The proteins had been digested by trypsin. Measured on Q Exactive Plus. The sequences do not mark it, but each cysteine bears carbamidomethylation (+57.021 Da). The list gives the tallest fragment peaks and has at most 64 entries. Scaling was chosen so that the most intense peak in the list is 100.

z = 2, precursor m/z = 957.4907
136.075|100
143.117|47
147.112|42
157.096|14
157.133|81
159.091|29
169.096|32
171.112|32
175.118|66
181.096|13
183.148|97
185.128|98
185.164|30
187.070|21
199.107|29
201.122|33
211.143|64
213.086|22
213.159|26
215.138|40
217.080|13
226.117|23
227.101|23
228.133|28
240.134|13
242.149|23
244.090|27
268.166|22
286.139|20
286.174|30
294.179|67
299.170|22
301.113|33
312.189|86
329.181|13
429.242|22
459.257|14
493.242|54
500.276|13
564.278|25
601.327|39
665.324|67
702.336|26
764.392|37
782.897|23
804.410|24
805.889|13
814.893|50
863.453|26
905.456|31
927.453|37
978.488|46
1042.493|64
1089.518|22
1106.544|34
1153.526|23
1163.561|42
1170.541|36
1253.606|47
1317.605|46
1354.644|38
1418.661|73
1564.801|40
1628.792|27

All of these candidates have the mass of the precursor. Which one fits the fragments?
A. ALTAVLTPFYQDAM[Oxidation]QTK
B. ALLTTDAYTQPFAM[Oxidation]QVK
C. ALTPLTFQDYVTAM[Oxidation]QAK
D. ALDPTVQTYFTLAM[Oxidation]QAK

Answer: C
b and y ions matched: 5 for A, 2 for B, 13 for C and 4 for D.

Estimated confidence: secure, 99%
Annotated peaks: y1+ 147.112, y4+ 493.242, y5+ 564.278, y6+ 665.324, y7+ 764.392, y8+ 927.453, y10+ 1170.541, y11+ 1317.605, y12+ 1418.661, y14+ 1628.792, y14++ 814.893, b2+ 185.128, b3+ 286.174, y2-NH3+ 201.122, y3-NH3+ 329.181, y4-CH4SO+ 429.242, y5-CH4SO+ 500.276, y6-CH4SO+ 601.327, y8-CH4SO+ 863.453, y9-CH4SO+ 978.488, y10-CH4SO+ 1106.544, y11-CH4SO+ 1253.606, y14-CH4SO++ 782.897, y14-H2O++ 805.889, b3-H2O+ 268.166, a2+ 157.133, internal TP-CO 171.112, internal TP-H2O 181.096, internal PL-CO 183.148, internal TP 199.107, internal PL 211.143, internal LT 215.138, internal QD 244.090, internal LTP-H2O 294.179, internal LTP 312.189, internal PLTF 459.257, internal PLTFQD 702.336, Imm-Y 136.075